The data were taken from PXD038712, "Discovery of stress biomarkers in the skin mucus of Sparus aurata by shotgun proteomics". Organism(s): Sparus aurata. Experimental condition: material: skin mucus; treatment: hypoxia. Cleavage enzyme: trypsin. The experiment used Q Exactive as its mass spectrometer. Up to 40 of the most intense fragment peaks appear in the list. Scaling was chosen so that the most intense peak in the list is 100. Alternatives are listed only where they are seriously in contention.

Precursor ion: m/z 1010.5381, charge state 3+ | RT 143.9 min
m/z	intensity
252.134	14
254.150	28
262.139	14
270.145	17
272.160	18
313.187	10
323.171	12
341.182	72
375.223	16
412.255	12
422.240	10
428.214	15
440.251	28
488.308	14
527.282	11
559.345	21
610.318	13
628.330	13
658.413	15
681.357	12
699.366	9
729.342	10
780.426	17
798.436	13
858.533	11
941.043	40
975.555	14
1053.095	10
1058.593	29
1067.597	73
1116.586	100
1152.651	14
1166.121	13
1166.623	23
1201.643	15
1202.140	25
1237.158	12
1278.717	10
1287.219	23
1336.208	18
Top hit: GLTSPTAAVPSS[Phospho]PVDRGQVSAITVVALLDK, probability 85%; alternatively anything else, probability 15%
Modifications: phosphorylation on S12
Molecular formula: C129H222N35O46P
Precursor mass error: +2.6 ppm
From protein: Caveolae associated protein 2a (CAVIN2, A0A671W2Q9)
Position in protein: 60-89
Species: Sparus aurata
Precursor neutral mass: 3028.592 Da
Fragment ions: internal PTA-H2O at 252.134; b_3-H2O at 254.150; y_2 at 262.139; internal PTA at 270.145; b_3 at 272.160; b_4-H2O at 341.182; y_3 at 375.223; internal PTAAV at 440.251; y_4 at 488.308; y_5 at 559.345; b_7-H2O at 610.318; b_7 at 628.330; y_6 at 658.413; b_8-H2O at 681.357; b_8 at 699.366; b_9-H2O at 780.426; b_9 at 798.436; y_8 at 858.533; y_18²⁺ at 941.043; y_19-H3PO4²⁺ at 975.555; y_21-H3PO4²⁺ at 1067.597; y_21²⁺ at 1116.586; y_23-H3PO4²⁺ at 1152.651; y_22²⁺ at 1166.121; y_22²⁺ M+1 at 1166.623; y_23²⁺ at 1201.643; y_23²⁺ M+1 at 1202.140; y_24²⁺ at 1237.158; y_26-H3PO4²⁺ at 1287.219; y_26²⁺ at 1336.208